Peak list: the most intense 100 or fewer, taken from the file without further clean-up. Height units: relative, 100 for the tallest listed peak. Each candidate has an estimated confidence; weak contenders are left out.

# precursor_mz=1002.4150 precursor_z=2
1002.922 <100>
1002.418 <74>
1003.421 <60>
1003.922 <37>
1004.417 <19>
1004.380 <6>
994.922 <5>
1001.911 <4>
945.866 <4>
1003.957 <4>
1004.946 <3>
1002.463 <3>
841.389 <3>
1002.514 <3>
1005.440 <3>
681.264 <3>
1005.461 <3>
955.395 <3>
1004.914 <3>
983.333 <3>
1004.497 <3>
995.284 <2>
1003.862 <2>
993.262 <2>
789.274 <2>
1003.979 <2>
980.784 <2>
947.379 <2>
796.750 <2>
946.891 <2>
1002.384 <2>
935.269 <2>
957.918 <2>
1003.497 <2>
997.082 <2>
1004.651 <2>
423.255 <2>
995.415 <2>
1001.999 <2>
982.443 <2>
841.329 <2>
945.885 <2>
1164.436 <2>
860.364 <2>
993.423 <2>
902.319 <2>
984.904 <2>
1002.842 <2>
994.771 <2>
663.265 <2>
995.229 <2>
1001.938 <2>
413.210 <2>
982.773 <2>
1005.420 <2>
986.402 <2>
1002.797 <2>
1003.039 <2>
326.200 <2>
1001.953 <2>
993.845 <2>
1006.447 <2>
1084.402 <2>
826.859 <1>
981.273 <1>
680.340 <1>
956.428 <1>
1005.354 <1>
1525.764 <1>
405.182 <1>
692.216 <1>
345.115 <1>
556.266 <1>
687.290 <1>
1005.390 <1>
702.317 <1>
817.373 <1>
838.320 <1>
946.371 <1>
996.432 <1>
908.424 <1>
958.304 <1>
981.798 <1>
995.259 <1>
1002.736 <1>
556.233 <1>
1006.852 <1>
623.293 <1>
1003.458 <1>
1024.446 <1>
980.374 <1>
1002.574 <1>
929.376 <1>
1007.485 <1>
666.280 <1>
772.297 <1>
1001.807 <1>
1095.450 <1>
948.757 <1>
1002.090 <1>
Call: LPNSC[+57.0215]NTDFDC[+57.0215]QEYLK
Posterior probability: 75%
What each peak is: 423.255 (y3), 680.340 (y5), 945.885 (y15^2+), 955.395 (y7), 993.423 (parent-18^2+), 1002.418 (parent^2+), 1164.436 (b10)

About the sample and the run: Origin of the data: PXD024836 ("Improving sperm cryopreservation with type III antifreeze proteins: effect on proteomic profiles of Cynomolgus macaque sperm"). Recorded for this sample: organism: Macaca fascicularis; material: sperm. Proteins were digested with trypsin. Instrument: timsTOF Pro.